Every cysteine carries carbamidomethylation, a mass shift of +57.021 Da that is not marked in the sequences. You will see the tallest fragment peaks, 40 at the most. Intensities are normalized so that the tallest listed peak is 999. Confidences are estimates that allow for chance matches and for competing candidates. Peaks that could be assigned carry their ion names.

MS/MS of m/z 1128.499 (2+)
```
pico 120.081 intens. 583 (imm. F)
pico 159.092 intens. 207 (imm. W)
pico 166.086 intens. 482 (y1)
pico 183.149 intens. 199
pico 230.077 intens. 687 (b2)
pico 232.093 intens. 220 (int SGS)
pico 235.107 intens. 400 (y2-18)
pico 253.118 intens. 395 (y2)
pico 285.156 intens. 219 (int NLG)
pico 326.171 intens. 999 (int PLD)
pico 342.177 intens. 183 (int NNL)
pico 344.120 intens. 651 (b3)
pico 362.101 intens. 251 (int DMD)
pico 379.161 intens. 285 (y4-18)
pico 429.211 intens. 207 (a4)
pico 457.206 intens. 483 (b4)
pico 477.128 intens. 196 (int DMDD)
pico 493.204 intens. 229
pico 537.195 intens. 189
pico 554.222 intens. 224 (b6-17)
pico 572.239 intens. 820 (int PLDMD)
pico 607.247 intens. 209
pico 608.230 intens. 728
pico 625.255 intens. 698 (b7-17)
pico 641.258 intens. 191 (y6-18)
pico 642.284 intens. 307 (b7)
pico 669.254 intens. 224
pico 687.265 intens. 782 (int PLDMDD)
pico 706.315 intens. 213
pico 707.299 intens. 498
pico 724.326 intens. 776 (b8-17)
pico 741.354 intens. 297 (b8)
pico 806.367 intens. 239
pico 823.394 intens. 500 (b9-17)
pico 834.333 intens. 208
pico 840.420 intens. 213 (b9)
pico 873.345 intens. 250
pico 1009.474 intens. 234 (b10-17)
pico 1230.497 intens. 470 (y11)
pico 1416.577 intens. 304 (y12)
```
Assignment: DNNLGGAVVWPLDMDDFSGSF
Posterior probability: 90%
Mods: none; Monoisotopic mass: 2254.9841 Da; Bond coverage: 9 of 20; Precursor neutral mass: 2254.983 Da; Order not fixed by the main ion series: D1-N2, G5-A7, P11-G19

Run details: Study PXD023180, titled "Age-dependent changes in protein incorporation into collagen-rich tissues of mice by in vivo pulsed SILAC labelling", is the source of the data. The sample was sourced from Mus musculus. Conditions of this sample: treatment: pulsed SILAC heavy lysine diet. The digestion used trypsin. For these spectra the fragmentation method was HCD.